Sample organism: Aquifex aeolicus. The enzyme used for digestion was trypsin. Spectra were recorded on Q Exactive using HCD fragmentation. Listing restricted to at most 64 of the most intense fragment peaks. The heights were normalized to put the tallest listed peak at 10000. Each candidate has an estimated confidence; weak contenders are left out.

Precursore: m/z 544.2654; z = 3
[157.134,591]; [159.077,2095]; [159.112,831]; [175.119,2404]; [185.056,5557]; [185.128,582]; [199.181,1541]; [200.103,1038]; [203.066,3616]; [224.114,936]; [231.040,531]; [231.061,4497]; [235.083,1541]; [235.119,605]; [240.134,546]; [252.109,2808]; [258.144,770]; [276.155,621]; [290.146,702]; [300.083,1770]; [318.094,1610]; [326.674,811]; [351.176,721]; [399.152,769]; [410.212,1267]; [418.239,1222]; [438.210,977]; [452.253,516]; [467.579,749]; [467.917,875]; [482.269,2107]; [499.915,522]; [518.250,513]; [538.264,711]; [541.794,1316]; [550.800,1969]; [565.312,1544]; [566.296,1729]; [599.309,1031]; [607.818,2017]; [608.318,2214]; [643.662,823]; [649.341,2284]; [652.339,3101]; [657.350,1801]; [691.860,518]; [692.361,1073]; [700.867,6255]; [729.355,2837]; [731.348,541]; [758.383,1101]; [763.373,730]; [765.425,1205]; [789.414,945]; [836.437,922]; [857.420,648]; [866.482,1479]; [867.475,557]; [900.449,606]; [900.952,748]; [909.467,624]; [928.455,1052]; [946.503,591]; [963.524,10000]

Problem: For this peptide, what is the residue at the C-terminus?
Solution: Arginine (R).

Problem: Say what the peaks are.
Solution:
175.119 y1 +R
290.146 y2 +D
418.239 y3 +K
565.312 y4 +F
652.339 y5 +S
326.674 y5²⁺
765.425 y6 +L
866.482 y7 +T
963.524 y8 +P
482.269 y8²⁺
550.800 y9²⁺ +H
607.818 y10²⁺ +N
657.350 y11²⁺ +V
700.867 y12²⁺ +S
467.579 y12³⁺
758.383 y13²⁺ +D
231.061 b2 +DD
318.094 b3 +S
946.503 y8-NH3
541.794 y9-H2O²⁺
599.309 y10-NH3²⁺
691.860 y12-H2O²⁺
692.361 y12-NH3²⁺
300.083 b3-H2O
399.152 b4-H2O
203.066 a2
538.264 precursor-H2O³⁺
224.114 internal-NH-CO
235.119 internal-HP
252.109 internal-NH
351.176 internal-VNH
438.210 internal-SVNH
467.917 y12³⁺ isotope
608.318 y10²⁺ isotope

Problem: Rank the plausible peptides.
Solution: DDSVNHPTLSFKDR
Certainty: very high
Lower-ranked matches: nothing close
Apparently also in the isolation window: SAAQYYLDR (2+, m/z 543.76): b2 159.077, y4 566.296, y5 729.355, y6 857.420, y7 928.455